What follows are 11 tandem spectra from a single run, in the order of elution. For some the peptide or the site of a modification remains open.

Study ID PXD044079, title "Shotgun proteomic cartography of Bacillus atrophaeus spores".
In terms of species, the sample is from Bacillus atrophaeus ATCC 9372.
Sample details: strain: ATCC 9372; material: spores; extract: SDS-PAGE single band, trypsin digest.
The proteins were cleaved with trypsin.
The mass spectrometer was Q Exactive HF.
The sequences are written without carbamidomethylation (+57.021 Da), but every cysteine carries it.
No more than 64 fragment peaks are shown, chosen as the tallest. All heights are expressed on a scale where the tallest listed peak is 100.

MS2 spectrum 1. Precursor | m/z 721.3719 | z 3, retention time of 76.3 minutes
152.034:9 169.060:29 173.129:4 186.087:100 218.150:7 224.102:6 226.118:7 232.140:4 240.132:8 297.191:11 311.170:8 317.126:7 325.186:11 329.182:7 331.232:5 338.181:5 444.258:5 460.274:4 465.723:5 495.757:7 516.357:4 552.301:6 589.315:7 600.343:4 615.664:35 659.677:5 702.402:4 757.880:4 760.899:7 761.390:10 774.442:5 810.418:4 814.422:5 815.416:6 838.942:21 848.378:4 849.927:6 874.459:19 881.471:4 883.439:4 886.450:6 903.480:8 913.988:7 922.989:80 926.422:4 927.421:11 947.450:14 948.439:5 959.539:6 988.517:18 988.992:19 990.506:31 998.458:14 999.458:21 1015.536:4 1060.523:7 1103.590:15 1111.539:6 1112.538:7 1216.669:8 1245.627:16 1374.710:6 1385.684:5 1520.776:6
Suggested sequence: GQMPAGVFKGNDKELEELAK with an M+1 precursor
Certainty: 99%
Could also be: none found
PTMs: none
Matched intensity: 54%
Taxon: Bacillus atrophaeus
Measured neutral mass: 2161.094 Da (M+1 peak)
What each peak is: y2 at 218.15 | y3 at 331.23 | y4 at 460.27 | y5 at 589.32 | y6 at 702.40 | y8 at 959.54 | y11 at 1245.63 | y13 at 1520.78 | y13 2+ at 760.90 | y15 2+ at 838.94 | y16 2+ at 874.46 | y17 2+ at 922.99 | y17 3+ at 615.66 | y18 2+ at 988.52 | b2 at 186.09 | b3 at 317.13 | y7-NH3 at 814.42 | y17-H2O 2+ at 913.99 | b2-NH3 at 169.06 | int. PAG at 226.12 | int. PAGV at 325.19

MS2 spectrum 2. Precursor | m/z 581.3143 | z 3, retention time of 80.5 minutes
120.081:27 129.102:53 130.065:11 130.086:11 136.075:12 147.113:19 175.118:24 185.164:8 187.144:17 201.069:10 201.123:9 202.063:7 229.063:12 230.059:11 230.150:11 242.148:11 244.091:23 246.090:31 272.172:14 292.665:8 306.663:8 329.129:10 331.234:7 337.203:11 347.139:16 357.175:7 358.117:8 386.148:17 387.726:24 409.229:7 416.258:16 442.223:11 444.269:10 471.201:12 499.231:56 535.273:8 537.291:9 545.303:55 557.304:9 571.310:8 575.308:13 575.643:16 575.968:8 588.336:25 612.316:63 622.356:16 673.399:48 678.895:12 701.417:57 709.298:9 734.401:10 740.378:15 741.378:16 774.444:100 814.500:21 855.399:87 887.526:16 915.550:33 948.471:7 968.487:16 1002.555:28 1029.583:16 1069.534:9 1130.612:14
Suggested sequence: unassigned
Measured neutral mass: 1740.921 Da

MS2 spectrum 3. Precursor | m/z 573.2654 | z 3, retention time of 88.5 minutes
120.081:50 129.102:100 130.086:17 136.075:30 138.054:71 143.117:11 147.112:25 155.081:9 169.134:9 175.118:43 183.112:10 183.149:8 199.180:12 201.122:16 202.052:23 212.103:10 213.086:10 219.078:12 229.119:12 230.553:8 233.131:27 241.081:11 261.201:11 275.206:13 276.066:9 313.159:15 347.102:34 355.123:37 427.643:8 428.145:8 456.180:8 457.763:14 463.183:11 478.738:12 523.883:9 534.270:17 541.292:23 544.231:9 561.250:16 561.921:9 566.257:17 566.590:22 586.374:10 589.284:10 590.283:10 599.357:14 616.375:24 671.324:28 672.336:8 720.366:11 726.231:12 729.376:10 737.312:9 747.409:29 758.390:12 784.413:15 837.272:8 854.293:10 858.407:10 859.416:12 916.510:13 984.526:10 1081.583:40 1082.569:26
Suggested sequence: AM(+15.99)CDAAPSIIHLMDR with an M+1 precursor
Certainty: 90%
Could also be: none found
PTMs: oxidation on M2
Matched intensity: 17%
Taxon: Bacillus atrophaeus
Measured neutral mass: 1716.774 Da (M+1 peak)
What each peak is: y1 at 175.12 | y4 at 534.27 | y5 at 671.32 | y6 at 784.41 | y8 at 984.53 | y9 at 1081.58 | y9 2+ at 541.29 | b2 at 219.08 | b2-CH4SO at 155.08

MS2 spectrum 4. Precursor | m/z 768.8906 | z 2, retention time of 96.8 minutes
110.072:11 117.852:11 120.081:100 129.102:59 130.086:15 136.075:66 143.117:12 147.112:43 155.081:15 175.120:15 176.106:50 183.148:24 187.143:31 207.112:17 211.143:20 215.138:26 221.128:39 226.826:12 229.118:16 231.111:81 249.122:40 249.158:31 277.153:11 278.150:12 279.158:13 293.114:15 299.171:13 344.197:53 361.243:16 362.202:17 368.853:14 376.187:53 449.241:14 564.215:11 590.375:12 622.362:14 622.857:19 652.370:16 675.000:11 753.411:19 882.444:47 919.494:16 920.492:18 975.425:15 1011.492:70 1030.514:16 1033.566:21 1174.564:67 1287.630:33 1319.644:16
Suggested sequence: FTLYEETYQTLK with an M+1 precursor
Certainty: 99%
Could also be: none found
PTMs: none
Matched intensity: 65%
Taxon: Bacillus atrophaeus
Measured neutral mass: 1535.767 Da (M+1 peak)
What each peak is: y1 at 147.11 | y3 at 361.24 | y5 at 652.37 | y6 at 753.41 | y7 at 882.44 | y8 at 1011.49 | y9 at 1174.56 | y10 at 1287.63 | b2 at 249.12 | b3 at 362.20 | y1-H2O at 129.10 | y1-NH3 at 130.09 | b2-H2O at 231.11 | b3-H2O at 344.20 | a2 at 221.13 | int. TL-CO at 187.14 | int. TL at 215.14 | int. LY-CO at 249.16 | int. LY at 277.15 | int. YE at 293.11 | Imm-F at 120.08 | Imm-Y at 136.08

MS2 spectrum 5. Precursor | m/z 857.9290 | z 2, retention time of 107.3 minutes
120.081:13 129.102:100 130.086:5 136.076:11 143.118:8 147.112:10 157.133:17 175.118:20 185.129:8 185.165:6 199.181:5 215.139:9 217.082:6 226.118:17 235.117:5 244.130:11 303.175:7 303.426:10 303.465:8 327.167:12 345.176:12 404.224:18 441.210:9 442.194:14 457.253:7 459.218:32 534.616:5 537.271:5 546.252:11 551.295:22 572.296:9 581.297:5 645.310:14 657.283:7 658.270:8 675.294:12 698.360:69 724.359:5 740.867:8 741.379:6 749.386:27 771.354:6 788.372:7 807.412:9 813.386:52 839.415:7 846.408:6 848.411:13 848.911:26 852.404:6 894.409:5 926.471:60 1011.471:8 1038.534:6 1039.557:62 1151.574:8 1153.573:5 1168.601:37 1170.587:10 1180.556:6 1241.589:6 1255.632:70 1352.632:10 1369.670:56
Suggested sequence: TDKNSELLDFFTQR with an M+1 precursor
Certainty: 99%
Could also be: none found
PTMs: none
Matched intensity: 68%
Taxon: Bacillus atrophaeus
Measured neutral mass: 1713.843 Da (M+1 peak)
What each peak is: y1 at 175.12 | y2 at 303.18 | y3 at 404.22 | y4 at 551.30 | y5 at 698.36 | y6 at 813.39 | y7 at 926.47 | y8 at 1039.56 | y9 at 1168.60 | y10 at 1255.63 | y11 at 1369.67 | y12 2+ at 749.39 | b2 at 217.08 | b3 at 345.18 | b4 at 459.22 | b5 at 546.25 | b6 at 675.29 | b7 at 788.37 | y9-NH3 at 1151.57 | y11-NH3 at 1352.63 | y12-NH3 2+ at 740.87 | b3-H2O at 327.17 | b4-H2O at 441.21 | b4-NH3 at 442.19 | b6-H2O at 657.28 | b6-NH3 at 658.27 | b7-NH3 at 771.35 | parent-H2O 2+ at 848.41 | parent-NH3 2+ at 848.91 | int. DK at 244.13 | Imm-F at 120.08

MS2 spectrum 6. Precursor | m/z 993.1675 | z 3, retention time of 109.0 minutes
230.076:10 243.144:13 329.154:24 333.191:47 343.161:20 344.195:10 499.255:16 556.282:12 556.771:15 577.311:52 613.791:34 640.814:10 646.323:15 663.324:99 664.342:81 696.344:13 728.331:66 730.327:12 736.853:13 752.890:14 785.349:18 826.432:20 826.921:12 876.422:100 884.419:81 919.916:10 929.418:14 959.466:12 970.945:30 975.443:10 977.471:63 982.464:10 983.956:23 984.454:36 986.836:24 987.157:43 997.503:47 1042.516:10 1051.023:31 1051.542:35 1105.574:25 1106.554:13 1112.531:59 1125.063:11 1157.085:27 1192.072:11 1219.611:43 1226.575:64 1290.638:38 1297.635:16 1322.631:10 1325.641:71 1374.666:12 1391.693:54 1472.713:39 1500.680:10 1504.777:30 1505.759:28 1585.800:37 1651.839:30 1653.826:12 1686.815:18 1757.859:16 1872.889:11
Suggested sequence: RGDINGDGVIDNVFLTANKTPDSPFWK with an M+1 precursor
Certainty: 99%
Could also be: none found
PTMs: none
Matched intensity: 85%
Taxon: Bacillus atrophaeus
Measured neutral mass: 2976.481 Da (M+1 peak)
What each peak is: y2 at 333.19 | y4 at 577.31 | y5 at 664.34 | y7 at 876.42 | y8 at 977.47 | y9 at 1105.57 | y10 at 1219.61 | y11 at 1290.64 | y12 at 1391.69 | y12 2+ at 696.34 | y13 at 1504.78 | y13 2+ at 752.89 | y14 at 1651.84 | y14 2+ at 826.43 | y20 2+ at 1125.06 | b3 at 329.15 | b5 at 556.28 | b7 at 728.33 | b8 at 785.35 | b9 at 884.42 | b10 at 997.50 | b10 2+ at 499.26 | b11 at 1112.53 | b11 2+ at 556.77 | b12 at 1226.58 | b12 2+ at 613.79 | b13 at 1325.64 | b13 2+ at 663.32 | b14 at 1472.71 | b14 2+ at 736.85 | b15 at 1585.80 | b16 at 1686.82 | b17 at 1757.86 | b20 2+ at 1051.02 | b22 2+ at 1157.09 | b25 2+ at 1322.63 | y5-H2O at 646.32 | y8-H2O at 959.47 | y12-NH3 at 1374.67 | b20-NH3 2+ at 1042.52 | b23-NH3 2+ at 1192.07 | parent-H2O 3+ at 986.84 | parent-NH3 3+ at 987.16 | int. DN at 230.08 | int. NK at 243.14 | int. DIN at 343.16 | int. NKT at 344.20

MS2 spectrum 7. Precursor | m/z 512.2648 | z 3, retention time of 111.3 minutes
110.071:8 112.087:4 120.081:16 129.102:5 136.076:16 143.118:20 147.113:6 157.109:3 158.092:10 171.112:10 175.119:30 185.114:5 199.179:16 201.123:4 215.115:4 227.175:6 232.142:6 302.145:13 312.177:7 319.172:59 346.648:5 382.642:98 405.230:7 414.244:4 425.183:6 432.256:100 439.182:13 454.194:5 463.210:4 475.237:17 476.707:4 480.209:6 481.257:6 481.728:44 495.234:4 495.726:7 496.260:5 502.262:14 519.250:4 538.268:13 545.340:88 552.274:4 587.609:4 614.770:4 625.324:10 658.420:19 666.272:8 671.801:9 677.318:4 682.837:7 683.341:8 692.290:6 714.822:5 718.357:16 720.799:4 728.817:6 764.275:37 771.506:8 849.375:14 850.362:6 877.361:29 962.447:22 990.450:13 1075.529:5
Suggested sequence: VADLDPDLIIISGR with a calcium ion in place of two protons (+37.947 Da) (unlocalised)
Certainty: 90%
Could also be: none found
Taxon: Bacillus atrophaeus
Measured neutral mass: 1533.773 Da
What each peak is: y1 at 175.12 | y2 at 232.14 | y3 at 319.17 | y4 at 432.26 | y5 at 545.34 | y6 at 658.42 | y7 at 771.51 | y11 2+ at 625.32 | y12 2+ at 682.84 | y13 2+ at 718.36 | b2 at 171.11 | b7 at 764.28 | b8 at 877.36 | b9 at 990.45 | y1-H2O at 157.11 | y1-NH3 at 158.09 | y2-NH3 at 215.12 | y3-NH3 at 302.15 | y4-H2O at 414.24 | a2 at 143.12 | a9 at 962.45 | int. LI-CO at 199.18 | int. IS at 201.12 | int. LI at 227.18 | Imm-R-NH3 at 112.09 | y12 2+ 13C at 683.34

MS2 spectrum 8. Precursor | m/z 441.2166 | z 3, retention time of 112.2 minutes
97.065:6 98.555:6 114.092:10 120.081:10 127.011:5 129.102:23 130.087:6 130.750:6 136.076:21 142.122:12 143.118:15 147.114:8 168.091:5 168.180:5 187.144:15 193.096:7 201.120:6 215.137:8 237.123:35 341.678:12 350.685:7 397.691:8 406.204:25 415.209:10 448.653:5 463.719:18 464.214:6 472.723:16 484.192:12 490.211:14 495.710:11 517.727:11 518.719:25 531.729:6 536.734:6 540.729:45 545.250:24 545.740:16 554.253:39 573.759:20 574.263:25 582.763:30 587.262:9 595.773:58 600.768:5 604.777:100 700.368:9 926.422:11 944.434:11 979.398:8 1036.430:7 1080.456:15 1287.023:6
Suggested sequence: unknown
Measured neutral mass: 1320.628 Da

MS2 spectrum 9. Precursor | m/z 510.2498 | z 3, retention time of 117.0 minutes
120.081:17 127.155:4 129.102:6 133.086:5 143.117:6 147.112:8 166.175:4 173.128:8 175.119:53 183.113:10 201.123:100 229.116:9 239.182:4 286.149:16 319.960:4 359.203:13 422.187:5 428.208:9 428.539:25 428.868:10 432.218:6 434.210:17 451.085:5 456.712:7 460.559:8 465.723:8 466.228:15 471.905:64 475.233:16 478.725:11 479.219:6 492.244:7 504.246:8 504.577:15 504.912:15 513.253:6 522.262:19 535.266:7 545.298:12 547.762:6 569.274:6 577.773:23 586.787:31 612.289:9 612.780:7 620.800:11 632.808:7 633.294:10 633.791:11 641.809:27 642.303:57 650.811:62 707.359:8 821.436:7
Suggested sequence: not identified
Measured neutral mass: 1527.728 Da

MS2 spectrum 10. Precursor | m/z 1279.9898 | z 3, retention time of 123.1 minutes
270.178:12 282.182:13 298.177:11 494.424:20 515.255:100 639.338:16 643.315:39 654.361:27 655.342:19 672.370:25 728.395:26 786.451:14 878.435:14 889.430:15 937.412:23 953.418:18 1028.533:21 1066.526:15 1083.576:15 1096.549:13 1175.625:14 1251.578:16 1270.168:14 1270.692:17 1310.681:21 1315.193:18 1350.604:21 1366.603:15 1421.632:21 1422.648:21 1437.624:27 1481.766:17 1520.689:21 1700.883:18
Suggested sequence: INSPLFPNTVAGVIFEPLAFTAVADGQIYM(+15.99)QPNER with an M+2 precursor
Certainty: 60%
Could also be: none found
Measured neutral mass: 3836.948 Da (M+2 peak)
What each peak is: y4 at 515.26 | y5 at 643.32 | y7 at 953.42 | y10 at 1251.58 | y11 at 1366.60 | b6 at 672.37 | b10 at 1083.58 | b6-H2O at 654.36 | b6-NH3 at 655.34 | int. GVI at 270.18 | int. PLA at 282.18 | int. SPL at 298.18

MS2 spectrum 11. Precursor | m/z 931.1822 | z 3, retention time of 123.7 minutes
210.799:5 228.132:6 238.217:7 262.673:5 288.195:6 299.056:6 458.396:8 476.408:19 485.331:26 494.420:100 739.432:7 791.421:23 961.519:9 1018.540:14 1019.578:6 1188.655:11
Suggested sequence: VVLAGGELPYDYLVIGLGAVPETFGIK with an M+1 precursor
Certainty: 60%
Could also be: none found
Measured neutral mass: 2790.525 Da (M+1 peak)
What each peak is: y7 at 791.42 | y9 at 961.52 | y10 at 1018.54 | y12 at 1188.66 | b8 at 739.43 | int. GLG at 228.13